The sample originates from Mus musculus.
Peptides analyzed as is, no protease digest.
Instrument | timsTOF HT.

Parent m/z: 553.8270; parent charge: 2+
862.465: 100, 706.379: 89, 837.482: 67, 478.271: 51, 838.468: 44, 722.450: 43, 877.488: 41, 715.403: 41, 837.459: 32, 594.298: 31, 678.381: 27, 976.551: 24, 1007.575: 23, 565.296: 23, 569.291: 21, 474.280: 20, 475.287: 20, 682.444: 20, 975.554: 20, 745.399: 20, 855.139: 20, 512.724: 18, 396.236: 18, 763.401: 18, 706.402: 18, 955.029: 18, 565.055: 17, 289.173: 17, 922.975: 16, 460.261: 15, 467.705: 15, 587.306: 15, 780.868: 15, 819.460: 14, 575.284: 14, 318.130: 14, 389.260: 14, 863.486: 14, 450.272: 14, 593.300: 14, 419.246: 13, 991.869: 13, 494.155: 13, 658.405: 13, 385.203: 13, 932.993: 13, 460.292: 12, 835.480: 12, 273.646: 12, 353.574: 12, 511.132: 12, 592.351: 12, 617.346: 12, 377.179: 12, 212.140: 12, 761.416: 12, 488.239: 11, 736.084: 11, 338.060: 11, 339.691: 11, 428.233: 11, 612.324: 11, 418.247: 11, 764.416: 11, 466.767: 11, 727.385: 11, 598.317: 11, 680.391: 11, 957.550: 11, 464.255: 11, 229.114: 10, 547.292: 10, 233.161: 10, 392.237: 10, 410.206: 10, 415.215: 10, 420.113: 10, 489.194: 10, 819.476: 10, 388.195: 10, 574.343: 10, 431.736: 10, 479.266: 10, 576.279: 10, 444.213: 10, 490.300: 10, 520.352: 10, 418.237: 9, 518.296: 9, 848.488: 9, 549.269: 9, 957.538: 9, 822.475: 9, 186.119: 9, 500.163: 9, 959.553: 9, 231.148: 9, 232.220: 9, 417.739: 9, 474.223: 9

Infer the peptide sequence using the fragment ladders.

The 2+ precursor ion, m/z 553.8270, has neutral mass 1105.639 Da.

y ladder as read from the C-terminus, with water plus a proton (19.018) as the base:
y(n) 520.352: +501.334 = a gap of unknown composition
y(n) 722.450: +202.098 = perhaps T + T
y(n) 837.482: +115.032 = D
y(n) 1007.575: +170.093 = a gap that may be A + V, or G + L/I (this step gives no order)
Subtracting the last y ion from MH+: 99.07 = V

Beginning at a proton (1.007), read the b ions from the N-terminus:
b(n) 385.203: +384.196 = a gap of unknown composition
b(n) 587.306: +202.103 = perhaps T + T
b(n) 715.403: +128.097 = K
b(n) 862.465: +147.062 = F
b(n) 975.554: +113.089 = L/I
(MH+ - H2O) less the final b ion: 113.08 = L/I

Combined: V{170.093}D{202.103}KFLL. These steps give only the mass of each gap. Any L could be I.

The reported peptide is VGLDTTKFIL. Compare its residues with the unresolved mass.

GL accounts for the 170.093 gap (calc. 170.106).
TT accounts for the 202.103 gap (calc. 202.095).
Its calculated mass is 1105.638 Da, and the precursor gives 1105.639.

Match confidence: 99%
Labelled peaks: 520.35 -> y_4+; 722.45 -> y_6+; 837.48 -> y_7+; 419.25 -> y_7++; 1007.58 -> y_9+; 385.20 -> b_4+; 587.31 -> b_6+; 715.40 -> b_7+; 862.47 -> b_8+; 431.74 -> b_8++; 975.55 -> b_9+; 819.46 -> y_7-H2O+; 569.29 -> b_6-H2O+; 957.54 -> b_9-H2O+; 479.27 -> b_9-H2O++; 318.13 -> int(DTT); 478.27 -> int(TTKF); 976.55 -> b_9+ isotope